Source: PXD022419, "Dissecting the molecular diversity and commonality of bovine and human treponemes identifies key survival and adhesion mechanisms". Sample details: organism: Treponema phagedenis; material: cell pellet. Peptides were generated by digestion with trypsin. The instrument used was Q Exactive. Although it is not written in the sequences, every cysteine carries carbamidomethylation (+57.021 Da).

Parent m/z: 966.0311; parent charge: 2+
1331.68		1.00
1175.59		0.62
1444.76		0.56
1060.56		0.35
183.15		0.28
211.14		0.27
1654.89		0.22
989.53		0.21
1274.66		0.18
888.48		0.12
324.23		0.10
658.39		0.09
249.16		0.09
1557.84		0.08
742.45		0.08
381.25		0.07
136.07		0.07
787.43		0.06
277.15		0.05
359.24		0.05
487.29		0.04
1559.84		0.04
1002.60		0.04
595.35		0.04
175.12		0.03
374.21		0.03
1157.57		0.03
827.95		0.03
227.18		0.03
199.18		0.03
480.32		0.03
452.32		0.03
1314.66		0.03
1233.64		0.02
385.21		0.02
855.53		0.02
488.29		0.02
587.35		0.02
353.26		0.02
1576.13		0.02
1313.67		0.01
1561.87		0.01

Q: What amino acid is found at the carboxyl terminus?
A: R, that is, arginine.

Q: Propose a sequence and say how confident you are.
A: YIPIIGVDATTEAVEAIR - 99%

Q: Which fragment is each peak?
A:
- 136.07: imm. Y
- 175.12: y1
- 183.15: internal-IP-CO
- 199.18: internal-II-CO
- 211.14: internal-IP
- 227.18: internal-II
- 249.16: a2
- 277.15: b2
- 324.23: internal-IPI
- 359.24: y3
- 374.21: b3
- 381.25: internal-PIIG
- 385.21: internal-IGVD
- 480.32: internal-PIIGV
- 487.29: b4
- 488.29: y4
- 587.35: y5
- 595.35: internal-PIIGVD
- 658.39: y6
- 787.43: y7
- 827.95: y16^2
- 888.48: y8
- 989.53: y9
- 1060.56: y10
- 1157.57: y11-H2O
- 1175.59: y11
- 1274.66: y12
- 1313.67: y13-H2O
- 1314.66: y13-NH3
- 1331.68: y13
- 1444.76: y14
- 1557.84: y15
- 1654.89: y16